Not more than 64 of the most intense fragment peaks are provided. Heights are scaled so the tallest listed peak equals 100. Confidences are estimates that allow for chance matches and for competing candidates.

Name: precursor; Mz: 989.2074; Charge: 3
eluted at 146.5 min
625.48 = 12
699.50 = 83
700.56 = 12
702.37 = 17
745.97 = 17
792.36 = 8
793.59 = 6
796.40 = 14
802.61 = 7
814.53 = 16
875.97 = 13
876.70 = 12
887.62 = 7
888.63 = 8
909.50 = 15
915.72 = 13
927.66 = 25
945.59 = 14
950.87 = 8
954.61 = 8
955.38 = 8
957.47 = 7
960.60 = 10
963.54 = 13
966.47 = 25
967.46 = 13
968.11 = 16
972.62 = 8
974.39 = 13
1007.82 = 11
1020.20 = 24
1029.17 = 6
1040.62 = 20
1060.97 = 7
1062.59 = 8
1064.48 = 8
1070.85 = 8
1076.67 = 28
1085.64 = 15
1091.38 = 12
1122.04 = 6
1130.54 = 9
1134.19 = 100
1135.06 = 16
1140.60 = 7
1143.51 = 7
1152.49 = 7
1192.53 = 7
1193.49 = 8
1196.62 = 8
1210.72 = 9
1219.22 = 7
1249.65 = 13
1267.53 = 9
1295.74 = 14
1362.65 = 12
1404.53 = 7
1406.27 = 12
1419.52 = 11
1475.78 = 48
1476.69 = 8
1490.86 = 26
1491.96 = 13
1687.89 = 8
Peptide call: (tmt)-FC(cam)SGDLGPEGILPDTHLLDPLLK(tmt) 0.99
PTMs: a TMT 6/10/11-plex tag on the N-terminus, carbamidomethylation on C2 and a TMT 6/10/11-plex tag on K23 | Chemical formula: C129[13C]8H219N29[15N]2O39S | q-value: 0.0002 | Protein's organism: Homo sapiens | Precursor neutral mass: 2964.600 Da | Order not shown by the fragments: F1-G4, P8-E9, P13-D14, T15-H16, P20-K23
Annotated peaks: 699.50 = y4; 814.53 = y5; 927.66 = y6; 1040.62 = y7; 1490.86 = y11; 745.97 = y11^2+; 802.61 = y12^2+; 887.62 = y14^2+; 1029.17 = y17^2+; 1085.64 = y18^2+; 1143.51 = y19^2+; 796.40 = b5; 909.50 = b6; 966.47 = b7; 1192.53 = b9; 1249.65 = b10; 625.48 = b10^2+; 1362.65 = b11; 1475.78 = b12; 1687.89 = b14; 963.54 = b16^2+; 1134.19 = b19^2+; 954.61 = b16-H2O^2+; 1020.20 = b17^2+ or y17-H2O^2+; 1076.67 = b18^2+ or y18-H2O^2+; 700.56 = y4 isotope; 967.46 = b7 isotope; 1476.69 = b12 isotope; 1491.96 = y11 isotope

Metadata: Organism(s): Homo sapiens. Enzyme used for proteolysis: trypsin. Fragment spectra were generated by CID and measured on Orbitrap Fusion Lumos. MS2 resolution: low (0.5 m/z tolerance).